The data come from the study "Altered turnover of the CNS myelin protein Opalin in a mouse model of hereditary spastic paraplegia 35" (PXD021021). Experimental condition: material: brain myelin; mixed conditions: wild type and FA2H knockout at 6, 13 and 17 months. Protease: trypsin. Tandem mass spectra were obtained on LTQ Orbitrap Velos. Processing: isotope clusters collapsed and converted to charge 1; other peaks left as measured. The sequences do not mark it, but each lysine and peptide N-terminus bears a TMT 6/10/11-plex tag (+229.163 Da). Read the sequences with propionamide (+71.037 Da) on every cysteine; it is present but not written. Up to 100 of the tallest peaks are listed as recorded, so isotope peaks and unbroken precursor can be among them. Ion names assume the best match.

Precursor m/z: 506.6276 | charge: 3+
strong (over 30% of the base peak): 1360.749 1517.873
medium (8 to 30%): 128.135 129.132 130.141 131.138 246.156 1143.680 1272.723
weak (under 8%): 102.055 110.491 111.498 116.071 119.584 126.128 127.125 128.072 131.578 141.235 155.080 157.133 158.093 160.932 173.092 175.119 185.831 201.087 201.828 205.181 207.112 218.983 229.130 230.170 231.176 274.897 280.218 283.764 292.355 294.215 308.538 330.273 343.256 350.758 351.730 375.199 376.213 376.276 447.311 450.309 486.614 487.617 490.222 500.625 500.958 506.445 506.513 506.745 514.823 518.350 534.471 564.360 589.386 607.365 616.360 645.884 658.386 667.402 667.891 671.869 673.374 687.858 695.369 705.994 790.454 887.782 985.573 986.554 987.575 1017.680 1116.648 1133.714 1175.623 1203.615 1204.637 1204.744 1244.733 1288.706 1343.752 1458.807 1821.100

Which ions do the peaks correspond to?
175.119 is y(1) +R; 246.156 is y(2) +A; 375.199 is y(3) +E; 490.222 is y(4) +D; 1175.623 is y(8); 343.256 is b(1) +I; 350.758 is b(2)(2+) +K; 450.309 is b(4)(2+) +AQ; 514.823 is b(5)(2+) +E; 1143.680 is b(6) +D; 1272.723 is b(7) +E; 1343.752 is b(8) +A; 158.093 is y(1)-NH3; 229.130 is y(2)-NH3; 1244.733 is a(7); 500.625 is precursor-H2O(3+); 500.958 is precursor-NH3(3+); 1517.873 is precursor; 102.055 is imm E; 230.170 is tag ion; 126.128 is reporter ion; 127.125 is reporter ion; 128.135 is reporter ion; 129.132 is reporter ion; 130.141 is reporter ion; 131.138 is reporter ion; 231.176 is tag ion M+1

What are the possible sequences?
IKAQEDEAR - 0.99

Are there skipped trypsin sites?
missed=1; after K2.

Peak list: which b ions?
b1, b2, b4, b5, b6, b7 and b8.